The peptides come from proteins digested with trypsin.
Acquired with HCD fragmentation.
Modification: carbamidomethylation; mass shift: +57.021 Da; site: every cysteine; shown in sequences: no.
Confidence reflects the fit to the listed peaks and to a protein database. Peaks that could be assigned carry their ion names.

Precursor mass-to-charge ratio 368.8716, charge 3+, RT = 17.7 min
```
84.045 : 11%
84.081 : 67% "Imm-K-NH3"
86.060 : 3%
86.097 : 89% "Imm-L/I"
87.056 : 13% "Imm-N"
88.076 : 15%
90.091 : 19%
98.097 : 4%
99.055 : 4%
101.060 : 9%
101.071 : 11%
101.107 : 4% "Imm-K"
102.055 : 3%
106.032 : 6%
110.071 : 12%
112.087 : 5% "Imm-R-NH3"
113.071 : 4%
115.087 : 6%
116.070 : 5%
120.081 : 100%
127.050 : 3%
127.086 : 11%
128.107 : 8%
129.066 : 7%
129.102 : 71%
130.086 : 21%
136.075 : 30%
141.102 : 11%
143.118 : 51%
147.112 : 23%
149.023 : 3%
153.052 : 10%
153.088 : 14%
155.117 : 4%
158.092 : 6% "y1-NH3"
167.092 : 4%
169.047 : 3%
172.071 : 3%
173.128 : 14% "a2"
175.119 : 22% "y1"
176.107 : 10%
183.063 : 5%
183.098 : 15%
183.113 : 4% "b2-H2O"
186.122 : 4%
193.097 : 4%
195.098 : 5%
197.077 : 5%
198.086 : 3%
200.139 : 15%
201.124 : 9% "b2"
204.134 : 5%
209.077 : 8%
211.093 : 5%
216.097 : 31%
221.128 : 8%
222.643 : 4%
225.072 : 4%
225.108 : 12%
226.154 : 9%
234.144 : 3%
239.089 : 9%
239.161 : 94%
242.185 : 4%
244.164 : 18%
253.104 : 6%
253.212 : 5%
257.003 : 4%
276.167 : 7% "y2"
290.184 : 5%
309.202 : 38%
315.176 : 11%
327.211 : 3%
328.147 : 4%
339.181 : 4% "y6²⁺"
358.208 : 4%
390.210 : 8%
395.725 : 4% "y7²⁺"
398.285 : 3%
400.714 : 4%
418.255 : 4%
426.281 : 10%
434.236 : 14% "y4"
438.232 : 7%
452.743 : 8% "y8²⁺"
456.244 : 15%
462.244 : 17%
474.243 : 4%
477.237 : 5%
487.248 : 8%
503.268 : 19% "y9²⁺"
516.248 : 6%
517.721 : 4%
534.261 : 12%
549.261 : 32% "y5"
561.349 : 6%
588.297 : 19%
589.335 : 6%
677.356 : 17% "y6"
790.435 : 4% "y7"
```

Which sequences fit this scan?
VTNIKDGTTR
Probability: 0.99
Also possible: nothing close